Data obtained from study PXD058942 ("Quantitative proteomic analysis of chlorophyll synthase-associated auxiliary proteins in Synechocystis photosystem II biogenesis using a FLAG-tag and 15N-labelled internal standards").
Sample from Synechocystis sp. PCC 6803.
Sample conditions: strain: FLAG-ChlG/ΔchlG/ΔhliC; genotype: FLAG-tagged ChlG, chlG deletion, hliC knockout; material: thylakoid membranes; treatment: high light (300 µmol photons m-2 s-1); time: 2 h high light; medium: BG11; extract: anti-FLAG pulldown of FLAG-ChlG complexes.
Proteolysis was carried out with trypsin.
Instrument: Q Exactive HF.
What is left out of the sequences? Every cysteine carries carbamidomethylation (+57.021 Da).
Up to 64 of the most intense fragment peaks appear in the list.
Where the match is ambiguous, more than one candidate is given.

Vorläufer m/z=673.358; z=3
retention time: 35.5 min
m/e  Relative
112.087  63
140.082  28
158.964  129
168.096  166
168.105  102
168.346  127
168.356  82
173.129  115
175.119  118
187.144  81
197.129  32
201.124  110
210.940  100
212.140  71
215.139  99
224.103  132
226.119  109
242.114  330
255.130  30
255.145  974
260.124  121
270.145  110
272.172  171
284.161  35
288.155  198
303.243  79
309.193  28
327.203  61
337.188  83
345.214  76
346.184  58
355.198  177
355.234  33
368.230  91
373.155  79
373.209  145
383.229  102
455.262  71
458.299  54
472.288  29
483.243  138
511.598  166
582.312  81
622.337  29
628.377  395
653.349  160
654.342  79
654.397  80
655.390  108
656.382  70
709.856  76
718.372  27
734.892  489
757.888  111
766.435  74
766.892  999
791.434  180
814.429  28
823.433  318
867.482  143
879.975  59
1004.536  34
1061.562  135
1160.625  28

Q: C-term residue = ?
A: Arginine (R).

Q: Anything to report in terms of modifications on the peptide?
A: Yes, modified as follows: oxidation on M8.

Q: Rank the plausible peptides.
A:
1. ASTILPQM[Oxidation]VGHTIAVHNGR | 99%

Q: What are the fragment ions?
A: 112.087 imm. R-NH3, 175.119 y1+, 242.114 b3-H2O+, 260.124 b3+, 345.214 a4+, 346.184 y3+, 355.198 b4-H2O+, 373.155 internal-PQM[Oxidation], 373.209 b4+, 483.243 y4+, 582.312 y5+, 622.337 y12-CH4SO++, 653.349 y6+, 654.342 y12++, 709.856 y13-NH3++, 718.372 y13++, 734.892 y14-CH4SO++, 757.888 y14-H2O++, 766.435 y7+, 766.892 y14++, 791.434 y15-CH4SO++, 814.429 y15-H2O++, 823.433 y15++, 867.482 y8+, 879.975 y16++, 1004.536 y9+, 1061.562 y10+, 1160.625 y11+

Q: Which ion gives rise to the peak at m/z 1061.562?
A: m/z 1061.562 represents y10+, namely the last 10 residues (GHTIAVHNGR), charge 1+.

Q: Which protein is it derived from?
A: Small ribosomal subunit protein uS19 (rpsS, P73316), residues 37 to 55.

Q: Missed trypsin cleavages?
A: None were missed.

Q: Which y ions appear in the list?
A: y1, y3, y4, y5, y6, y7, y8, y9, y10, y11, y12, y13, y14, y15 and y16.